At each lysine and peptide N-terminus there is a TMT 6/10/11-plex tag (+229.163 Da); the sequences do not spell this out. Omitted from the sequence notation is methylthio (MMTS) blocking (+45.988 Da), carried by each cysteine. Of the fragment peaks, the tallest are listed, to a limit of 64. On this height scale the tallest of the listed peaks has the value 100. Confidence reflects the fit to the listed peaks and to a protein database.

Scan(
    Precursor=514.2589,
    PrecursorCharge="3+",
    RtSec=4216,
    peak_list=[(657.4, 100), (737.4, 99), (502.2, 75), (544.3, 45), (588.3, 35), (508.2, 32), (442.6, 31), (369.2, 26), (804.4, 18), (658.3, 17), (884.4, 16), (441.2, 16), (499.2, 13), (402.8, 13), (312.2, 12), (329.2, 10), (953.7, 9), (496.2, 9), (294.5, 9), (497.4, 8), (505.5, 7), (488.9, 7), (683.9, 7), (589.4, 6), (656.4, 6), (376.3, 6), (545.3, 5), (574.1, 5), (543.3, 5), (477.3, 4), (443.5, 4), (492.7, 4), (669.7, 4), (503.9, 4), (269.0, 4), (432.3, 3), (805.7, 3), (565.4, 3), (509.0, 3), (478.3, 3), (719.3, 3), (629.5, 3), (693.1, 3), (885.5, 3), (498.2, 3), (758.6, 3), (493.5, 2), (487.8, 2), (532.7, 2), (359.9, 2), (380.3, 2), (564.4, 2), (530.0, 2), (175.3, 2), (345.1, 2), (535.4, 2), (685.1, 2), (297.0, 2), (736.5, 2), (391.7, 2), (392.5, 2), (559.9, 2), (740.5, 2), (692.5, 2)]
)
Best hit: VTNLFCFEHR - high, 99%
Modified residues: only the fixed ones
Chemical formula: C66[13C]4H106N17[15N]O17S2
Theoretical neutral mass: 1539.7529 Da
Mass error: +1.3 ppm
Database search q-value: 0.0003
Source protein: Zinc finger protein-like 1 (ZFPL1, O95159)
Stretches of unproven order: T2-N3
Fragment annotation: {"657.4": "b4+", "737.4": "y5+", "544.3": "b3+", "588.3": "y4+", "508.2": "p-H2O+++", "442.6": "y6++", "369.2": "y5++", "804.4": "b5+", "658.3": "b4+ iso1", "884.4": "y6+", "441.2": "y3+", "499.2": "y7++", "402.8": "b5++", "312.2": "y2+", "329.2": "b1+", "953.7": "b6+", "294.5": "y4++", "683.9": "b9++", "589.4": "y4+ iso1", "545.3": "b3+ iso1", "477.3": "b6++", "885.5": "y6+ iso1", "175.3": "y1+"}

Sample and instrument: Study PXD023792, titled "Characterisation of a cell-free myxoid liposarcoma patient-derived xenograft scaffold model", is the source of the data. Sampled organism(s): Homo sapiens. The study builds a cell-free 3D model of myxoid liposarcoma by decellularising patient-derived xenograft tumours grown in nude mice. Mass spectrometry characterised the protein composition of the scaffolds (four replicates), which were then repopulated with sarcoma cells with or without FUS::DDIT3 expression and studied by RNA sequencing. Sample details: material: decellularised tumour scaffold; clinical group: myxoid liposarcoma. The digest was prepared with trypsin. Measured on Orbitrap Fusion (CID). Fragment masses are of low resolution, good to about 0.5 m/z.